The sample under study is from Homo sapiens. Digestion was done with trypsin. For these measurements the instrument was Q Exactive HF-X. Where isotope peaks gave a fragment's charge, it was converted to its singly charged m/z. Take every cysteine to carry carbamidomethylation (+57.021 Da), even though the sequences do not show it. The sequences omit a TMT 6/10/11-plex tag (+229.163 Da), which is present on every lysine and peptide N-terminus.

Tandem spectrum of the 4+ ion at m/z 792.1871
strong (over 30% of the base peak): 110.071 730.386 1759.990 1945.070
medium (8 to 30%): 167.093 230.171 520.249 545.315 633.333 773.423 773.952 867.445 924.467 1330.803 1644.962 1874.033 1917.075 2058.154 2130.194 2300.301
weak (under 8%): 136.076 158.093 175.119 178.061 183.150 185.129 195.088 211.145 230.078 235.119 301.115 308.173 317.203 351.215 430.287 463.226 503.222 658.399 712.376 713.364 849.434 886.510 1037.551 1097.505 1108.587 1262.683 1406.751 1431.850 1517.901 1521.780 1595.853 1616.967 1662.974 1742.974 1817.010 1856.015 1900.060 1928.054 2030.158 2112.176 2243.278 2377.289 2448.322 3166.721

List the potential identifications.
SLDLDISKTNVN[Deamidated]GGAIALGHPLGGSGSR
Confidence: 95%

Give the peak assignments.
175.119 y1
463.226 y5
520.249 y6
633.333 y7
730.386 y8
867.445 y9
924.467 y10
1037.551 y11
1108.587 y12
1406.751 y16
1521.780 y17
317.203 b1
430.287 b2
545.315 b3
658.399 b4
773.423 b5
886.510 b6
1330.803 b8
1431.850 b9
1644.962 b11
1759.990 b12
1817.010 b13
1874.033 b14
1945.070 b15
2058.154 b16
158.093 y1-NH3
503.222 y6-NH3
712.376 y8-H2O
713.364 y8-NH3
849.434 y9-H2O
1742.974 b12-NH3
1856.015 b14-H2O
1928.054 b15-NH3
2112.176 b17-NH3
1616.967 a11
1917.075 a15
2030.158 a16
167.093 int. GH-CO
183.150 int. PL-CO
185.129 int. AI
195.088 int. GH
211.145 int. PL
230.078 int. N[Deamidated]GG
235.119 int. HP
301.115 int. N[Deamidated]GGA
308.173 int. LGH
110.071 imm. H
230.171 whole tag

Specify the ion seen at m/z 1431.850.
m/z 1431.850: b9, the first 9 residues (SLDLDISKT), charge 1+.